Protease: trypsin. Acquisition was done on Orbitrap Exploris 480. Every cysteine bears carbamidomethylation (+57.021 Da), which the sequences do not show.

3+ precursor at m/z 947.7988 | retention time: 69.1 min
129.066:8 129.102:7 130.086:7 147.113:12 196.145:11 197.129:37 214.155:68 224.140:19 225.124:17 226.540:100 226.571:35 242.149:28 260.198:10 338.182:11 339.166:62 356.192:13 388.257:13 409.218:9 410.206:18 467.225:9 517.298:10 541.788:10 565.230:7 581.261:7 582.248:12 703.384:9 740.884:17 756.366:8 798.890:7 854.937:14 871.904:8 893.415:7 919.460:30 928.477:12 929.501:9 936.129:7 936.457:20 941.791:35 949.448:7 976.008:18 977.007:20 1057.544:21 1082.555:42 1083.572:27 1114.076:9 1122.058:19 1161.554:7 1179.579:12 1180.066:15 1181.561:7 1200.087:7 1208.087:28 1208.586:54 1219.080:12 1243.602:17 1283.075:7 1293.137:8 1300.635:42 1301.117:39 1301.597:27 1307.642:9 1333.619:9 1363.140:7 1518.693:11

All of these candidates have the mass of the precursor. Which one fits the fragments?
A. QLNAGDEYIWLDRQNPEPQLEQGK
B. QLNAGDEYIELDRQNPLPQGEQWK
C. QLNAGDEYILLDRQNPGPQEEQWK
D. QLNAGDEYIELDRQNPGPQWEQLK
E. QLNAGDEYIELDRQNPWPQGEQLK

D
Counting the matched b and y ions gives 12 for A, 15 for B, 11 for C, 20 for D and 18 for E.

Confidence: confident
Fragment assignments:
129.07	internal AG
129.10	y1-18
130.09	y1-17
147.11	y1
214.16	a2
224.14	b2-18
225.12	b2-17
242.15	b2
260.20	y2
338.18	b3-18
339.17	b3-17
356.19	b3
388.26	y3
409.22	b4-18
410.21	b4-17
467.23	b5-17
517.30	y4
541.79	y9^2
581.26	b6-18
582.25	b6-17
703.38	y5
740.88	y12^2
854.94	y14^2
871.90	b15-17^2
919.46	y15^2
928.48	y7
941.79	precursor-18^3
976.01	y16^2
1057.54	y17^2
1082.56	y9
1122.06	y18^2
1179.58	y19^2
1208.09	y20^2
1208.59	y20^2 isotope
1219.08	b21-17^2
1243.60	y21^2
1283.08	b22-17^2
1300.64	y22^2
1307.64	y11-17